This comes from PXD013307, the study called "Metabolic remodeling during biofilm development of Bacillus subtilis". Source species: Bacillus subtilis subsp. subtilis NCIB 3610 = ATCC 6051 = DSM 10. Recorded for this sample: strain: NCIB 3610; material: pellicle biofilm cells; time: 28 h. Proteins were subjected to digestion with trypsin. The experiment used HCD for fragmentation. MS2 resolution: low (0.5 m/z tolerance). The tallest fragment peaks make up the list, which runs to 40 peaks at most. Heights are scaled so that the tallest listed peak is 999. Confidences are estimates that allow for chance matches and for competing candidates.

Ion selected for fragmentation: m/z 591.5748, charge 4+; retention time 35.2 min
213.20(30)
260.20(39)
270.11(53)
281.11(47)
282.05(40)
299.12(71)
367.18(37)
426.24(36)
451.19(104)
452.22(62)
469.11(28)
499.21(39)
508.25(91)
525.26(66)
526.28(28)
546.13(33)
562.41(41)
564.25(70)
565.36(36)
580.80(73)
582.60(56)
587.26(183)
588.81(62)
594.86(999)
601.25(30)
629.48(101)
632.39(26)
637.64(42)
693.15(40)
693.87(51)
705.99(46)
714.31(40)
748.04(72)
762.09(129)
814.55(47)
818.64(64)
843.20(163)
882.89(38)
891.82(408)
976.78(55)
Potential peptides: {"QAVIGLPGGC[Carbamidomethyl]HLGPRPIDQHIK": "99%"}
Chemical formula: C104H171N33O28S | Theoretical neutral mass: 2362.2692 Da | Share of listed intensity explained: 69% | Source protein: UDP-N-acetylglucosamine 1-carboxyvinyltransferase 2 (murAB, P19670) | Position in protein: 107-128 | Taxon: Bacillus subtilis | Order taken from the database: Q1-V3, G9-C10, H11-L12, G13-D18, Q19-H20, I21-K22
Fragment annotation:
213.20(30) "?"
260.20(39) "y(2)"
270.11(53) "?"
281.11(47) "b(3)-18"
282.05(40) "?"
299.12(71) "b(3)"
367.18(37) "?"
426.24(36) "?"
451.19(104) "b(5)-18"
452.22(62) "?"
469.11(28) "b(5)"
499.21(39) "?"
508.25(91) "y(4)-17"
525.26(66) "y(4)"
526.28(28) "y(4)+i"
546.13(33) "?"
562.41(41) "?"
564.25(70) "b(6)-18"
565.36(36) "?"
580.80(73) "y(10)(2+)"
582.60(56) "?"
587.26(183) "precursor-18(4+)"
588.81(62) "?"
594.86(999) "y(16)(3+)"
601.25(30) "?"
629.48(101) "?"
632.39(26) "?"
637.64(42) "?"
693.15(40) "?"
693.87(51) "?"
705.99(46) "y(12)(2+)"
714.31(40) "?"
748.04(72) "?"
762.09(129) "?"
814.55(47) "y(14)(2+)"
818.64(64) "?"
843.20(163) "y(15)(2+)"
882.89(38) "?"
891.82(408) "y(16)(2+)"
976.78(55) "y(18)(2+)"